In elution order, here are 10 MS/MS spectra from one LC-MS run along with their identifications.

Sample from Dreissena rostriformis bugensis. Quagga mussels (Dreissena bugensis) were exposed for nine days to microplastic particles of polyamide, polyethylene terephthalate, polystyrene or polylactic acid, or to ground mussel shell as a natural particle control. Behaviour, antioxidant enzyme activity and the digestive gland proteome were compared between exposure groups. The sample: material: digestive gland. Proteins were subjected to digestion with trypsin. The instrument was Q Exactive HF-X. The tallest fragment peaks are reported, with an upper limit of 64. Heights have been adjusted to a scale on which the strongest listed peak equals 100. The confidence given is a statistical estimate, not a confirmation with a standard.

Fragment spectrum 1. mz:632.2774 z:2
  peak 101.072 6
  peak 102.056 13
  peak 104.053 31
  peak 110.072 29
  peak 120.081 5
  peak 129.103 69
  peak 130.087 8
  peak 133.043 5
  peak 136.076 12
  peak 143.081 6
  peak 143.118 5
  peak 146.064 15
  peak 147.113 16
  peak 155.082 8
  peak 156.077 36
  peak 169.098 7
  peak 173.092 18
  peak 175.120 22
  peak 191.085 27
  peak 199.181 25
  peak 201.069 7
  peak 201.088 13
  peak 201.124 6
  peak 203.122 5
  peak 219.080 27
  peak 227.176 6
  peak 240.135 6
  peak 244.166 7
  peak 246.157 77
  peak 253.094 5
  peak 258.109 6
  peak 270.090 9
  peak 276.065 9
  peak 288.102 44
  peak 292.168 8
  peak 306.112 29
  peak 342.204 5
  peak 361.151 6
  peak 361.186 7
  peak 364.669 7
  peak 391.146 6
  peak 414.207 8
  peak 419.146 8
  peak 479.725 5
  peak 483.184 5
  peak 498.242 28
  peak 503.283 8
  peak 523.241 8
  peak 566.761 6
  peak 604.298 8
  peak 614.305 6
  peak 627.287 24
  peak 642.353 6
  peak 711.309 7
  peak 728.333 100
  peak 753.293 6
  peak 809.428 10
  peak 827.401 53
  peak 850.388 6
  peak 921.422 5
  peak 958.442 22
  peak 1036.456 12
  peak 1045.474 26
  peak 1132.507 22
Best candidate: MSSMVTEHDAR
Conf.: high
Runners-up: none close
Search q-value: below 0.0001
Neutral mass: 1262.540 Da
Marked peaks: immonium E at 102.056, immonium M at 104.053, immonium H at 110.072, y1 at 175.120, a2 at 191.085, b2-H2O at 201.069, internal-VT at 201.124, b2 at 219.080, y2 at 246.157, internal-HD at 253.094, b3-H2O at 288.102, b3 at 306.112, y3 at 361.186, y6^2 at 364.669, y7^2 at 414.207, b4-H2O at 419.146, y8^2 at 479.725, internal-TEHD at 483.184, y4 at 498.242, y9^2 at 523.241, y10^2 at 566.761, y5 at 627.287, y6-NH3 at 711.309, y6 at 728.333, y7 at 827.401, y8 at 958.442, y9 at 1045.474, y10 at 1132.507

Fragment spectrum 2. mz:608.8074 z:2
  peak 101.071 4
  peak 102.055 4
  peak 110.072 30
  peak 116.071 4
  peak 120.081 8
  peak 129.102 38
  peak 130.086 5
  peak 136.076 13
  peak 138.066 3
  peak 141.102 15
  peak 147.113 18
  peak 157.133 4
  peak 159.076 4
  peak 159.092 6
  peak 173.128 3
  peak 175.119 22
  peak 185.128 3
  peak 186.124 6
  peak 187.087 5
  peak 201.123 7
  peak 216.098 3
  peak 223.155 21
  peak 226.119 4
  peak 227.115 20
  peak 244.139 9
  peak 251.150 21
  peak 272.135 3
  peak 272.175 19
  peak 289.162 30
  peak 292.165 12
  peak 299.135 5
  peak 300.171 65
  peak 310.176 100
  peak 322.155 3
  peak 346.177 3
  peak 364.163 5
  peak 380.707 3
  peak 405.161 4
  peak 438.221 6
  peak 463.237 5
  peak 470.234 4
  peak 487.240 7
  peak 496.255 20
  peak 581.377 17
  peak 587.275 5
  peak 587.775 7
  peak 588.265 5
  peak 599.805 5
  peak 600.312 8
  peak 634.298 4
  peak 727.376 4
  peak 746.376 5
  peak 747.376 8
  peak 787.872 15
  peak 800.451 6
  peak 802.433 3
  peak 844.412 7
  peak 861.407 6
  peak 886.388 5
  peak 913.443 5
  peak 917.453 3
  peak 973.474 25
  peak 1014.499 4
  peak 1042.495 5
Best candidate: SRPELGSWER
Conf.: high
Runners-up: none close
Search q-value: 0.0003
Neutral mass: 1215.600 Da
Marked peaks: immonium E at 102.055, immonium W at 159.092, y1 at 175.119, b2-NH3 at 227.115, b2 at 244.139, b5^2 at 292.165, b4 at 470.234, y8^2 at 487.240, precursor-H2O^2 at 599.805, y5 at 634.298, b7 at 727.376, y6 at 747.376, b8 at 913.443, y8 at 973.474, a9 at 1014.499, b9 at 1042.495

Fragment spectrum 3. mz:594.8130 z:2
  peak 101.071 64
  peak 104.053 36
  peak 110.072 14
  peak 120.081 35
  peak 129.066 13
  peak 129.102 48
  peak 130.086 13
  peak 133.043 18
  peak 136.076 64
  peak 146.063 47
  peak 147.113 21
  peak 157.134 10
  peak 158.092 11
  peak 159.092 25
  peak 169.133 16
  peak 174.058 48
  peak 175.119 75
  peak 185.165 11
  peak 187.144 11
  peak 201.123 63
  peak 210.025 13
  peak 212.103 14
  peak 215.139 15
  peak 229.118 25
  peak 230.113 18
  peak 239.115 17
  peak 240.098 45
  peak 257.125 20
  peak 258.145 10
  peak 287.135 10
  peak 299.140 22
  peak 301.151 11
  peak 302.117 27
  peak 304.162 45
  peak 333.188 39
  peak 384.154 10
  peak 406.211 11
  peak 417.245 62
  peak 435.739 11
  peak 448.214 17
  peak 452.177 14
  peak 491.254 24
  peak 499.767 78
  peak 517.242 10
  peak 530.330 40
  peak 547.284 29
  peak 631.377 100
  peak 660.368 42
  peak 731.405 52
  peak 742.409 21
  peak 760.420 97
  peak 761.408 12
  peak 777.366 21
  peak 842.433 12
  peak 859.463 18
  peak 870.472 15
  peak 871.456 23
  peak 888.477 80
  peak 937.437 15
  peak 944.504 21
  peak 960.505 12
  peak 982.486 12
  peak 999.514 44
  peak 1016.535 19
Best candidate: DLTQALVDTGR
Conf.: high
Runners-up: none close
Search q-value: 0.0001
Neutral mass: 1187.611 Da
Marked peaks: immonium Q at 101.071, y1-NH3 at 158.092, y1 at 175.119, a2 at 201.123, b2 at 229.118, internal-TQA at 301.151, y3 at 333.188, y4 at 448.214, y5 at 547.284, y6 at 660.368, y7 at 731.405, y8-NH3 at 842.433, y8 at 859.463, y9 at 960.505

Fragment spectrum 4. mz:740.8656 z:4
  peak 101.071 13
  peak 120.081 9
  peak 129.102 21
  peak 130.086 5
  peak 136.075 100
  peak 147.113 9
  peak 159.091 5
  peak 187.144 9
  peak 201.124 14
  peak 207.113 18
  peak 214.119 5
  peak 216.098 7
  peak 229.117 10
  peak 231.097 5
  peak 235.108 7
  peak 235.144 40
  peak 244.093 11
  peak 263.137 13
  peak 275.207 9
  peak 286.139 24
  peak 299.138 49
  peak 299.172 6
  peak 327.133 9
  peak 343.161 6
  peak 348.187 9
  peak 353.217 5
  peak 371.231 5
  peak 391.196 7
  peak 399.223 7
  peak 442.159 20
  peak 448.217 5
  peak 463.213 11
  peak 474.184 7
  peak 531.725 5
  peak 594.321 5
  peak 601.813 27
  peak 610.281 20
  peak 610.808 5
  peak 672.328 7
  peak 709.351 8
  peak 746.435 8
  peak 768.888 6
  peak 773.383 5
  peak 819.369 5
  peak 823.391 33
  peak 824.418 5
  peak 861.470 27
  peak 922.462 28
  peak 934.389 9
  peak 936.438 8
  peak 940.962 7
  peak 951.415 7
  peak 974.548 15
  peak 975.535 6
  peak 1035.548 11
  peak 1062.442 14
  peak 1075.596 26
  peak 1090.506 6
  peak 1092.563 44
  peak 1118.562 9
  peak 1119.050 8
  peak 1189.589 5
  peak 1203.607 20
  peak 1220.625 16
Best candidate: YYDLGLPYRDATDDQVTIDSAEAIKK
Conf.: fairly high
Runners-up: none close
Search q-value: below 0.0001
Neutral mass: 2959.433 Da
Marked peaks: immonium Q at 101.071, y1-H2O at 129.102, y1-NH3 at 130.086, immonium Y at 136.075, y1 at 147.113, y2 at 275.207, internal-DLG at 286.139, a2 at 299.138, b2 at 327.133, internal-DQV at 343.161, internal-DLGL at 399.223, b3 at 442.159, y7 at 746.435, y8 at 861.470, y9 at 974.548, y10 at 1075.596, y20^2 at 1118.562, y22^2 at 1203.607

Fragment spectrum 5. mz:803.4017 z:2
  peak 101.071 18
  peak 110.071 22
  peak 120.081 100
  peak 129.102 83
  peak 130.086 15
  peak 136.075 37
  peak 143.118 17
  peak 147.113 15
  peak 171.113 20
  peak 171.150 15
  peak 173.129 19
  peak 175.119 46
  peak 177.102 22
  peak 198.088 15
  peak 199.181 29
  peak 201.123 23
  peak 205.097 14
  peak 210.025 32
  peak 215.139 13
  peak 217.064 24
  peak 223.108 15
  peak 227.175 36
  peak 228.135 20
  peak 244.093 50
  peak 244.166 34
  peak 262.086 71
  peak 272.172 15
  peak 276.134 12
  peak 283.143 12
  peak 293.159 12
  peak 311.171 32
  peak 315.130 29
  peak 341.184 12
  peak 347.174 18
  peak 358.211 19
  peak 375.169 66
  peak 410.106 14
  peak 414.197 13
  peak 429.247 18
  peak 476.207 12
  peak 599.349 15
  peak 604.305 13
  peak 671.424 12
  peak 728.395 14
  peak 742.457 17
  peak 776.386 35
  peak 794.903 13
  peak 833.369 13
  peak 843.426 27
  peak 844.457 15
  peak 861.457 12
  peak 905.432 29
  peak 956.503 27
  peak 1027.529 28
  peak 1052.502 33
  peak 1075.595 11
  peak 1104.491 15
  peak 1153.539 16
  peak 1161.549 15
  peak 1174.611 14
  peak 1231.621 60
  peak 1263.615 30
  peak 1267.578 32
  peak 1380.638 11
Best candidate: M(ox)NIGFALDEGLANPK
Conf.: high
Runners-up: none close
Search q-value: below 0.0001
Neutral mass: 1604.789 Da
Marked peaks: immonium F at 120.081, y1-H2O at 129.102, y1-NH3 at 130.086, y1 at 147.113, b2-CH4SO at 198.088, y2 at 244.166, b2 at 262.086, internal-GFA at 276.134, internal-ANP at 283.143, b3-CH4SO at 311.171, y3-NH3 at 341.184, a3 at 347.174, y3 at 358.211, b3 at 375.169, y4 at 429.247, y6 at 599.349, y7 at 728.395, y8 at 843.426, y9 at 956.503, y10 at 1027.529, y11 at 1174.611, y12 at 1231.621

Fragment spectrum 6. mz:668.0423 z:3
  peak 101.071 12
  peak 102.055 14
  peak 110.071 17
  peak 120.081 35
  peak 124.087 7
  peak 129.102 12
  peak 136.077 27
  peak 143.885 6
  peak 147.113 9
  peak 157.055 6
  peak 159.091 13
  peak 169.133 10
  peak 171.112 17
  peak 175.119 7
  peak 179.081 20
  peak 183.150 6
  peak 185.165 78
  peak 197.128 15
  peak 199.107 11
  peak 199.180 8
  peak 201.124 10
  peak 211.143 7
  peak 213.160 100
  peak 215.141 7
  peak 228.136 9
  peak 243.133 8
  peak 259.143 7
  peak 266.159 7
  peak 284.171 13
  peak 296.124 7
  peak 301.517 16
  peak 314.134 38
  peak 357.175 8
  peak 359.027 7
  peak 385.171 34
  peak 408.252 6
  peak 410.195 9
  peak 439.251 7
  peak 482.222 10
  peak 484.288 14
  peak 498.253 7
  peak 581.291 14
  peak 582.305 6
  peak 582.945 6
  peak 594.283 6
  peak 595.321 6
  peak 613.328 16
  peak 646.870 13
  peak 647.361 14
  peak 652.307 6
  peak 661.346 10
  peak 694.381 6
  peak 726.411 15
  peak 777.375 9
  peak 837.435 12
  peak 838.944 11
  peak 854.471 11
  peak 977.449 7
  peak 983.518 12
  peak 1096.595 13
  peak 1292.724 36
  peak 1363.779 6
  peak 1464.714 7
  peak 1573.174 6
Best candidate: IVIPTDAPVLEQIESLHK
Conf.: high
Runners-up: none close
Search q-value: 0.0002
Neutral mass: 2001.105 Da
Marked peaks: immonium Q at 101.071, immonium E at 102.055, immonium H at 110.071, y1-H2O at 129.102, y1 at 147.113, internal-PV-CO at 169.133, internal-PT-CO at 171.112, internal-IP-CO at 183.150, a2 at 185.165, internal-PV at 197.128, internal-PT at 199.107, internal-SL at 201.124, internal-IP at 211.143, b2 at 213.160, internal-LE-CO at 215.141, internal-LE at 243.133, y2-H2O at 266.159, y2 at 284.171, internal-PTD-H2O at 296.124, internal-PTD at 314.134, internal-PTDA at 385.171, internal-PVLE at 439.251, internal-PTDAP at 482.222, y4 at 484.288, internal-PTDAPV at 581.291, y5-H2O at 595.321, y5 at 613.328, y11^2 at 646.870, y6 at 726.411, y7-NH3 at 837.435, y15^2 at 838.944, y7 at 854.471, y8 at 983.518, y9 at 1096.595, y11 at 1292.724, y12 at 1363.779

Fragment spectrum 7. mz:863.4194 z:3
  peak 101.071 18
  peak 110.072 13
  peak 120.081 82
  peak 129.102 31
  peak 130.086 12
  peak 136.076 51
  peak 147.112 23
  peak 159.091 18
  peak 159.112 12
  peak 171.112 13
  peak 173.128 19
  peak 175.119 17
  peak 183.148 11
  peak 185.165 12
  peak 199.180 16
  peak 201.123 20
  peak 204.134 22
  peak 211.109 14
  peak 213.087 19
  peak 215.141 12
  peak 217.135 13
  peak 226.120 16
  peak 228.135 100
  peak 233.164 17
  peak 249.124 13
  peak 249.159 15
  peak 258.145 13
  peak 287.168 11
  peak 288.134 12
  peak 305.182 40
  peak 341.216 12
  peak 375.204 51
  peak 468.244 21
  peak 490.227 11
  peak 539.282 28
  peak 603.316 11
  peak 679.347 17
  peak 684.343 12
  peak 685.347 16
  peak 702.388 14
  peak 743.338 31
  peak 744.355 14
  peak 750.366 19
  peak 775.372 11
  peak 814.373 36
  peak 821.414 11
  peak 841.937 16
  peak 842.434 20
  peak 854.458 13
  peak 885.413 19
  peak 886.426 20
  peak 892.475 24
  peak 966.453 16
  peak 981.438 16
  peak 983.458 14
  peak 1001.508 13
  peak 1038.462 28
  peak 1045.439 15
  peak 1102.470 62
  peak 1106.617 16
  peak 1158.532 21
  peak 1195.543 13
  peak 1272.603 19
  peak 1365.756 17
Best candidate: LNFIDVATGSLGQGLGC(cam)AAGM(ox)AYTGK
Conf.: high
Runners-up: none close
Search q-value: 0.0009
Neutral mass: 2587.236 Da
Marked peaks: immonium Q at 101.071, immonium F at 120.081, y1-H2O at 129.102, y1-NH3 at 130.086, immonium Y at 136.076, y1 at 147.112, internal-VA at 171.112, internal-SL-CO at 173.128, internal-SL at 201.123, y2 at 204.134, b2-NH3 at 211.109, b2 at 228.135, internal-GSL at 258.145, y3-H2O at 287.168, y3 at 305.182, b3 at 375.204, y4 at 468.244, internal-NFID at 490.227, y5 at 539.282, b5 at 603.316, b6-NH3 at 685.347, b6 at 702.388, y7 at 743.338, y8 at 814.373, y9-CH4SO at 821.414, y9 at 885.413, b10-NH3 at 1001.508, y11-CH4SO at 1038.462, y10 at 1045.439, y11 at 1102.470

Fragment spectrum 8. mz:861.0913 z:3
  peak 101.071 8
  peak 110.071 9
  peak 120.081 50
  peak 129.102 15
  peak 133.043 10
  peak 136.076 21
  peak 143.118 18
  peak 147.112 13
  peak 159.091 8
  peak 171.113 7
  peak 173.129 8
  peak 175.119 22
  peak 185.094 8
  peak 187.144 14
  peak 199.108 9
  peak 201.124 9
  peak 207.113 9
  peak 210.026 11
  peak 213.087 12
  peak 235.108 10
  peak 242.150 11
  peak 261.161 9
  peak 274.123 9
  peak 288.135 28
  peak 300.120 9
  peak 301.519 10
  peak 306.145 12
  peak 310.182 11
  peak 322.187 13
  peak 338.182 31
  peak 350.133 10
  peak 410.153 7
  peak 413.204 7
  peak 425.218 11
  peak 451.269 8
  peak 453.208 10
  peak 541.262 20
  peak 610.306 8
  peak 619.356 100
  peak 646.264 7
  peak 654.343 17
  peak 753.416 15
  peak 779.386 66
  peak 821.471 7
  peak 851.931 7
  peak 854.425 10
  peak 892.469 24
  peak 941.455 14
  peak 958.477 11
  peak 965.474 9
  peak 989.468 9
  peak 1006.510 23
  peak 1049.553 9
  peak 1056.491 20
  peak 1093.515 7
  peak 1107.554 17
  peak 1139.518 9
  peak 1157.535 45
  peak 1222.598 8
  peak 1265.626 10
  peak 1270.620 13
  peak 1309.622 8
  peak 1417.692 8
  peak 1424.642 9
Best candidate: GIPDSLQLVSFDSDTNLC(cam)PAIYR
Conf.: high
Runners-up: none close
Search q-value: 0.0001
Neutral mass: 2580.252 Da
Marked peaks: immonium Q at 101.071, immonium F at 120.081, immonium C(cam) at 133.043, immonium Y at 136.076, a2 at 143.118, b2 at 171.113, internal-SL-CO at 173.129, y1 at 175.119, internal-PD-CO at 185.094, internal-SL at 201.124, internal-SF-CO at 207.113, internal-PD at 213.087, internal-SF at 235.108, internal-LQ at 242.150, internal-LC(cam) at 274.123, internal-PDS at 300.120, y5^2 at 310.182, y2 at 338.182, internal-SFD at 350.133, internal-IPDS at 413.204, y3 at 451.269, internal-PDSLQ at 541.262, y5 at 619.356, internal-PDSLQL at 654.343, y6 at 779.386, y7 at 892.469, y8 at 1006.510, y9 at 1107.554, y10 at 1222.598, y11 at 1309.622, y12 at 1424.642

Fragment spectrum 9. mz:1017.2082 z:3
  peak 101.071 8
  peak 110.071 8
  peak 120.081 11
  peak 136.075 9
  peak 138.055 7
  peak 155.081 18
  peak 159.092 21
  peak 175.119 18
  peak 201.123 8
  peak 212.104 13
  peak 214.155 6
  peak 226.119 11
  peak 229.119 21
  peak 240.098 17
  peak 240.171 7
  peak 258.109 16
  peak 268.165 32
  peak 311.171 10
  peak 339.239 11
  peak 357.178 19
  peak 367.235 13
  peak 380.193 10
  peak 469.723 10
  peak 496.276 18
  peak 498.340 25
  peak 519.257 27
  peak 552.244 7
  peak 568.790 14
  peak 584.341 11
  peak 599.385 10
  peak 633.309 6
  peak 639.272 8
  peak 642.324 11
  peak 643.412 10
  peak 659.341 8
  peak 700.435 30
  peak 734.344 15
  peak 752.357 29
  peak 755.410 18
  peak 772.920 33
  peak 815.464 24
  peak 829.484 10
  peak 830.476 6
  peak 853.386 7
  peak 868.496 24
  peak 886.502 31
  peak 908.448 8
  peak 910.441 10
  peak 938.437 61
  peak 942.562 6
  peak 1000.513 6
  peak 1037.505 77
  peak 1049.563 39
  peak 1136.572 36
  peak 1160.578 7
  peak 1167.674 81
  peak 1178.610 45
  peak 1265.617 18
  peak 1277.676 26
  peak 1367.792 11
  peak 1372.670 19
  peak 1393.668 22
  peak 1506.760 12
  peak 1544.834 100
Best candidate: HLDYLLLC(cam)TNEPNVSIPQLADLLIER
Conf.: fairly high
Runners-up: none close
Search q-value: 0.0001
Neutral mass: 3048.603 Da
Marked peaks: immonium Q at 101.071, immonium H at 110.071, immonium Y at 136.075, y1 at 175.119, y10^2 at 584.341, b5 at 642.324, y5 at 643.412, b6 at 755.410, y7 at 829.484, y15-H2O^2 at 830.476, b7 at 868.496, y8 at 942.562, y10 at 1167.674, y12 at 1367.792, b11 at 1372.670

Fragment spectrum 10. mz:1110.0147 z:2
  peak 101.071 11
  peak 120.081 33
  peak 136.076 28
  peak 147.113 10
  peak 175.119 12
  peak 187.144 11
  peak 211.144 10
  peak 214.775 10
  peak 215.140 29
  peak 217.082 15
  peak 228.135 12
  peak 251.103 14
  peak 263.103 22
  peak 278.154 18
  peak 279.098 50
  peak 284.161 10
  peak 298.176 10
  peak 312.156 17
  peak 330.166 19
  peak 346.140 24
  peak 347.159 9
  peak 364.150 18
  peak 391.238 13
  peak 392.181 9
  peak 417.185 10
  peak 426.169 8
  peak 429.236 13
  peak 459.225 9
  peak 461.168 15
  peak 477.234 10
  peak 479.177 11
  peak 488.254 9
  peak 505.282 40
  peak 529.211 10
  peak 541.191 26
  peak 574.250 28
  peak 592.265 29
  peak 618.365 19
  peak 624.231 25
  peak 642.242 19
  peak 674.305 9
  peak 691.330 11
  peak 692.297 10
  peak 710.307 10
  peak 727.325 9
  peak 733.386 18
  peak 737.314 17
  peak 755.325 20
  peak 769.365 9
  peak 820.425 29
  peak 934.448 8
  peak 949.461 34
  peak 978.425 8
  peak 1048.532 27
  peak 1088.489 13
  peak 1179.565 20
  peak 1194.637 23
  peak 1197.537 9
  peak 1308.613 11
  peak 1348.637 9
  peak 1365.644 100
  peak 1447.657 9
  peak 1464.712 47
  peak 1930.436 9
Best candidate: YDFDTLVGEMVESDINLMK
Conf.: high
Runners-up: none close
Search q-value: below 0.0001
Neutral mass: 2218.015 Da
Marked peaks: immonium F at 120.081, immonium Y at 136.076, y1 at 147.113, internal-TL-CO at 187.144, internal-TL at 215.140, internal-DT at 217.082, internal-IN at 228.135, a2 at 251.103, internal-DF at 263.103, y2 at 278.154, b2 at 279.098, internal-DTL-H2O at 312.156, internal-DTL at 330.166, internal-FDT-H2O at 346.140, internal-FDT at 364.150, y3 at 391.238, b3 at 426.169, internal-DTLV at 429.236, internal-FDTL at 477.234, internal-DFDT at 479.177, y4-NH3 at 488.254, y4 at 505.282, b4 at 541.191, y5 at 618.365, b5-H2O at 624.231, b5 at 642.242, y6 at 733.386, b6-H2O at 737.314, b6 at 755.325, y7 at 820.425, y8 at 949.461, y9 at 1048.532, y10 at 1179.565, y11 at 1308.613, y12 at 1365.644, y13 at 1464.712